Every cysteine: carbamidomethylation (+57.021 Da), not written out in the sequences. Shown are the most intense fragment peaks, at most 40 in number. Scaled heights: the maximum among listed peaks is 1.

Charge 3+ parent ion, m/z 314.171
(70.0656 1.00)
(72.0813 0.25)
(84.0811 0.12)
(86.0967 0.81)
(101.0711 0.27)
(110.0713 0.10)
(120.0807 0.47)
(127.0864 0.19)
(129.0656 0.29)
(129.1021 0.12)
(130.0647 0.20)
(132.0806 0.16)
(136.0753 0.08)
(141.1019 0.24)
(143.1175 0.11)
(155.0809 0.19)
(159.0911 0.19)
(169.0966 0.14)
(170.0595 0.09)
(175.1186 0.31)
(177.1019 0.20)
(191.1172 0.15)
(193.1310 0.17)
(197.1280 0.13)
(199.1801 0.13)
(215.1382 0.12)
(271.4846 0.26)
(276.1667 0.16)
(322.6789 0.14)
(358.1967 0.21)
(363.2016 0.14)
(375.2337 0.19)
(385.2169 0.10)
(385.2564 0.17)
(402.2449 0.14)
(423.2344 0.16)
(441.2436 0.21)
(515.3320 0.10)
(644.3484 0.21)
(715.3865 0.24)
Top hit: AGPSWGLPR (weak)
Observed mass: 939.491 Da
Matched peaks: 70.0656 is imm(P) | 86.0967 is imm(L/I) | 175.1186 is y1 | 129.0656 is b2 | 101.0711 is a2 | 271.4846 is y7^3+ | 715.3865 is y6 | 358.1967 is y6^2+ | 155.0809 is GP internal | 159.0911 is imm(W) | 127.0864 is GP-28 internal | 385.2564 is y3 | 193.1310 is y3^2+

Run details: The biological source of the sample is Mus musculus. Sample conditions: genotype: wild type. Digestion: trypsin. How were the spectra acquired? On Q Exactive Plus, using HCD.